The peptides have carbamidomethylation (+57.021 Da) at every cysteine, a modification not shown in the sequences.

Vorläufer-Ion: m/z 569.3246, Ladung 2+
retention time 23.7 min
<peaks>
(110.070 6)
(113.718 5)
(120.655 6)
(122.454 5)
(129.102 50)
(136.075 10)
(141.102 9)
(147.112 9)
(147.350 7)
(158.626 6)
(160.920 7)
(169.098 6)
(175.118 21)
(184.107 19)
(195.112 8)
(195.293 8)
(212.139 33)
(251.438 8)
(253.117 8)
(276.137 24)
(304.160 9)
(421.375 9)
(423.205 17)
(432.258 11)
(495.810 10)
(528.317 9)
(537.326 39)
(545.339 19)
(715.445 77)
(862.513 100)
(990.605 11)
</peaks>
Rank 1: M[Oxidation]KFGIIKER
How sure: 99%
Molecular formula: C51H88N14O13S; Calculated monoisotopic mass: 1136.6376 Da; Mass error: -2.6 ppm; Explained intensity: 67%; Cleavages seen: 7 of 8; Source protein: Saccharopine dehydrogenase [NAD(+), L-lysine-forming] (Fjoh_4787, A5FAH7); Location: 1-9; Taxon: Flavobacterium johnsoniae
Matched peaks: {"y1": 175.118, "b2-CH4SO": 212.139, "b2": 276.137, "y2": 304.160, "b3": 423.205, "y3": 432.258, "y8++": 495.810, "y4-NH3": 528.317, "p-CH4SO++": 537.326, "y4": 545.339, "y6": 715.445, "y7": 862.513, "y8": 990.605}

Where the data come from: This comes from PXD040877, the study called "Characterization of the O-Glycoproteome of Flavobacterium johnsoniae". The sample was obtained from Flavobacterium johnsoniae UW101. Experimental condition: strain: UW101; extract: SDS-PAGE gel bands, trypsin digest. Digestion enzyme: trypsin. Instrument used: Orbitrap Fusion Lumos.